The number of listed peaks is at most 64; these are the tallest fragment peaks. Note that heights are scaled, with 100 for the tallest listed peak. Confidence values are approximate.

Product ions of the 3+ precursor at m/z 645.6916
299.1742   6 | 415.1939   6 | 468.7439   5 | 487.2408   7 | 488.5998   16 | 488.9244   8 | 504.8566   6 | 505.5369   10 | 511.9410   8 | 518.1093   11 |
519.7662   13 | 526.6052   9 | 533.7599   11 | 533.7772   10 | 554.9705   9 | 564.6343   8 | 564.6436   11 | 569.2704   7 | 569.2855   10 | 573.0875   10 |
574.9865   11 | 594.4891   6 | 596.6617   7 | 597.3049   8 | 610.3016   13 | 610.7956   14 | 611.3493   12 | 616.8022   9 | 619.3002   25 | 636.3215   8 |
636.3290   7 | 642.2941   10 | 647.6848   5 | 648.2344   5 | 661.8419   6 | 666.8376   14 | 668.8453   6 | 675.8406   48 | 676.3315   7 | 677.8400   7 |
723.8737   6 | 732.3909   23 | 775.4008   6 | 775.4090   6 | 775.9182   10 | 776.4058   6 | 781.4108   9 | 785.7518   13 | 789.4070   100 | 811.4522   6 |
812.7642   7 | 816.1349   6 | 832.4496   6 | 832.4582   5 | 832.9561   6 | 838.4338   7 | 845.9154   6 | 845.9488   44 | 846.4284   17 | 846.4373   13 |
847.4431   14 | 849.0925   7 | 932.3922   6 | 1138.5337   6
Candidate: ATLRHDADGQATLLNLLL
Chance of being right: 90%
Elemental formula: C84H143N25O27
Taxon: Mus musculus
Precursor neutral mass: 1934.053 Da
Fragment annotation: {"619.3002": "b12 2+", "675.8406": "b13 2+", "732.3909": "b14 2+", "789.4070": "b15 2+", "845.9488": "b16 2+", "610.3016": "b12-H2O 2+", "666.8376": "b13-H2O 2+", "723.8737": "b14-NH3 2+"}

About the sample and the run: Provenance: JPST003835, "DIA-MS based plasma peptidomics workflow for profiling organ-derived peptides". The sample originates from Mus musculus. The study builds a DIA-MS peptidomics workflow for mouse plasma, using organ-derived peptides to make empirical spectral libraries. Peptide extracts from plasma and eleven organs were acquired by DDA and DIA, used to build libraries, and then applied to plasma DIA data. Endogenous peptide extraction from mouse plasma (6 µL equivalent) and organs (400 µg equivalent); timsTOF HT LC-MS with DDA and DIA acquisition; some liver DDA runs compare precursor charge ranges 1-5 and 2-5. Sample conditions: material: liver; extract: endogenous peptide extract. The peptides were analyzed without enzymatic digestion. MS/MS acquired on timsTOF HT.